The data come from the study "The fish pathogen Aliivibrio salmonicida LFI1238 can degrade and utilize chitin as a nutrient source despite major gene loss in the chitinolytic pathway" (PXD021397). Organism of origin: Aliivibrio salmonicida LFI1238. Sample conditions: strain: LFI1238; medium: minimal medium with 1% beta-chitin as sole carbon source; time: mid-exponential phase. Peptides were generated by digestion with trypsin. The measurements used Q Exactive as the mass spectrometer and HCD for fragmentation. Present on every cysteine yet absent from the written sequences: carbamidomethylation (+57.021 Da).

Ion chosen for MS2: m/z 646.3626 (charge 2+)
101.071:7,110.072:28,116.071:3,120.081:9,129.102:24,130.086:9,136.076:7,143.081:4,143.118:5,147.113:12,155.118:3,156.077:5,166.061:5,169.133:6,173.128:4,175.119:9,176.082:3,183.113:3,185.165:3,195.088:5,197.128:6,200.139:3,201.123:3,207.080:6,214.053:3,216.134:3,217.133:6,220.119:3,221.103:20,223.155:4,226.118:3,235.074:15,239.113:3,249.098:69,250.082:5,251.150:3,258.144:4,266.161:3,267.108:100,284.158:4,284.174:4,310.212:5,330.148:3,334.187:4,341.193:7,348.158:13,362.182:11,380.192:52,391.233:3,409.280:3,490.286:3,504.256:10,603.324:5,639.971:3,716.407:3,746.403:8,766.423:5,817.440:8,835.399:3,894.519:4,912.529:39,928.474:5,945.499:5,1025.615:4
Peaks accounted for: 110.072 (imm H); 129.102 (y1-H2O); 130.086 (y1-NH3); 136.076 (imm Y); 147.113 (y1); 169.133 (int(PV-CO)); 195.088 (int(GH)); 197.128 (int(PV)); 223.155 (int(HI-CO)); 239.113 (a2); 249.098 (b2-H2O); 251.150 (int(HI)); 266.161 (y2-H2O); 267.108 (b2); 284.174 (y2); 310.212 (int(IPV)); 341.193 (y3); 362.182 (b3-H2O); 380.192 (b3); 409.280 (int(PVLV)); 504.256 (y4); 603.324 (y5); 716.407 (y6); 912.529 (y8); 1025.615 (y9)
Peptide: EHIPVLVYGHK
ID confidence: 99%
Alternatives: none close
Modified residues: none
Chemical formula: C61H94N16O15
Error: +1.7 ppm
Intensity explained: 67%
Backbone bonds with an ion: 8 of 10
Protein's organism: Aliivibrio salmonicida
Order not fixed by the main ion series: E1-H2, P4-V5